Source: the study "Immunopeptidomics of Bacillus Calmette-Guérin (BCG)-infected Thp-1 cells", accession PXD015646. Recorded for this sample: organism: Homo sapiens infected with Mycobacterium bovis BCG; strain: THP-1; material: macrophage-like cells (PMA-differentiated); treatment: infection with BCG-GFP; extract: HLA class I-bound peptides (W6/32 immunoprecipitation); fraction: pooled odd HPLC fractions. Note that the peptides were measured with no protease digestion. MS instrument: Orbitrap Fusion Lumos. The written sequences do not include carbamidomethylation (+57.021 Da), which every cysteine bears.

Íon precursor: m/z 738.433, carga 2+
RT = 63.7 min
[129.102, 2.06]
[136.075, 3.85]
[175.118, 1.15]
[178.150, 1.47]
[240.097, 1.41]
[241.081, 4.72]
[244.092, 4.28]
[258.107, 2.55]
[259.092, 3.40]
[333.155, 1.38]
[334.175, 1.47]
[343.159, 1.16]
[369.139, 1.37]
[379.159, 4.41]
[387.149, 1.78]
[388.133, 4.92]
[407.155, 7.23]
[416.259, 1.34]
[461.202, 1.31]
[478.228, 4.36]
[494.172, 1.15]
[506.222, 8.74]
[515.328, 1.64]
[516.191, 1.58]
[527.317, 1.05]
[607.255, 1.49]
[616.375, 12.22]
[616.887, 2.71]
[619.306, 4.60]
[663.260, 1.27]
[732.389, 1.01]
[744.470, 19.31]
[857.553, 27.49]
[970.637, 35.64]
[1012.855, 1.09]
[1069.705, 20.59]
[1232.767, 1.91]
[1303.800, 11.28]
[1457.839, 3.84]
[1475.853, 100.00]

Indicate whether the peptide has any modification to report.
The answer is no.

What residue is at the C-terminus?
Arginine, written R.

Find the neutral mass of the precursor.
1474.851 Da = 2 × (m/z − 1.00728).

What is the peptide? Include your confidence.
GDAYVILKTVQLR - very strong, 99%

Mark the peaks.
imm. Y at 136.08, y1 at 175.12, b3 at 244.09, int AYV at 334.18, a4 at 379.16, b4 at 407.16, y3 at 416.26, a5 at 478.23, b5 at 506.22, y4 at 515.33, y5 at 616.38, y10^2 at 616.89, b6 at 619.31, b7 at 732.39, y6 at 744.47, y7 at 857.55, y8 at 970.64, y9 at 1069.71, y10 at 1232.77, y11 at 1303.80, precursor at 1475.85